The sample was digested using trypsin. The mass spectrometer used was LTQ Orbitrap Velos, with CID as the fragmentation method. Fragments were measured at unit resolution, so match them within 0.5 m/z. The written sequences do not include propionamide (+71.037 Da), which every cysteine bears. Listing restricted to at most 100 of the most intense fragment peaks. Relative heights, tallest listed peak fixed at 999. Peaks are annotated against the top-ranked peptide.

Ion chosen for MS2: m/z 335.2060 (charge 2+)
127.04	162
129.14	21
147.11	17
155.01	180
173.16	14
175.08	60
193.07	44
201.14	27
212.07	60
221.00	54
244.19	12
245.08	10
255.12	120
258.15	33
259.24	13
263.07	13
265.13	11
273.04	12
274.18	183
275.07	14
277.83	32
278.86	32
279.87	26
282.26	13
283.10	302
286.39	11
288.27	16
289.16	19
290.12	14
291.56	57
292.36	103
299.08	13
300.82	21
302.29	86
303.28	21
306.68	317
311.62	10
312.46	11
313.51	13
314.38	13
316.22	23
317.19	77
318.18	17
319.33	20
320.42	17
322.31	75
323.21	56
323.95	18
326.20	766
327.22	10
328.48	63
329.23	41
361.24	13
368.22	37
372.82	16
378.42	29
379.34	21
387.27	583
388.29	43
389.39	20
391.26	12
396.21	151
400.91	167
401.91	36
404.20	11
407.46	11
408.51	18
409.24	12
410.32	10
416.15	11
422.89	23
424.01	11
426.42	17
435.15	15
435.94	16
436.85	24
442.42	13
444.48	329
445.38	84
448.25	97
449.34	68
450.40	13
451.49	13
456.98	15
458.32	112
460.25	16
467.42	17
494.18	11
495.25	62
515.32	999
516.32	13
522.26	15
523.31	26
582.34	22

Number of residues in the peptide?
Length: 7 residues.

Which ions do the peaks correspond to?
y5+ = 515.32, prec-H2O++ = 326.20, y3+ = 387.27, y6++ = 306.68, b4+ = 283.10, y2+ = 274.18, b2+ = 155.01, a2+ = 127.04, b5+ = 396.21, a4+ = 255.12, y4+ = 458.32, b6+ = 495.25, b3+ = 212.07, y1+ = 175.08, y3+ iso1 = 388.29, a5+ = 368.22, y5+ iso1 = 516.32

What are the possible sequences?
{"GPGALVR": "99%"}